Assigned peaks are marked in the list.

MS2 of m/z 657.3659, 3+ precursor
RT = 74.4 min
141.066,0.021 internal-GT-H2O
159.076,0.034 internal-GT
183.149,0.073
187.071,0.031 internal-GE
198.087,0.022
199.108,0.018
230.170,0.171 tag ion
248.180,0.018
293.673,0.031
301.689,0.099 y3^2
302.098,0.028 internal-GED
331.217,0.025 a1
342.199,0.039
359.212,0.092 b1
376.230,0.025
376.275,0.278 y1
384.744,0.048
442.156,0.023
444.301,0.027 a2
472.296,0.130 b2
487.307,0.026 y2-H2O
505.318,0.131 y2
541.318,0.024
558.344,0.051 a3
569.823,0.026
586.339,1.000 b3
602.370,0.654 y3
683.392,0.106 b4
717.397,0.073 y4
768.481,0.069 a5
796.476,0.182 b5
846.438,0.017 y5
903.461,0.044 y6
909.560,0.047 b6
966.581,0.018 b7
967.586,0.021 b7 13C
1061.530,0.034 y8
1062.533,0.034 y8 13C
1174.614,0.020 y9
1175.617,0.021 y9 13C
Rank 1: (tmt)-ELNPILGTGEDPEK(tmt)
Probability: 0.99
PTMs: a TMT 6/10/11-plex tag on the N-terminus and a TMT 6/10/11-plex tag on K14
Molecular formula: C81[13C]8H146N18[15N]2O29
Intensity explained: 91%
Backbone bonds with an ion: 13 of 13
Observed mass: 1969.076 Da

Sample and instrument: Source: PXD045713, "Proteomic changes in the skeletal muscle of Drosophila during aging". Species of origin: Drosophila melanogaster. Recorded for this sample: run type: fraction series; strain: w1118; material: thorax (skeletal muscle), male; mixed conditions: age 1 week and 8 weeks; fraction: 10. Proteolysis was carried out with trypsin. Fragmentation was carried out by HCD, with Orbitrap Fusion as the instrument.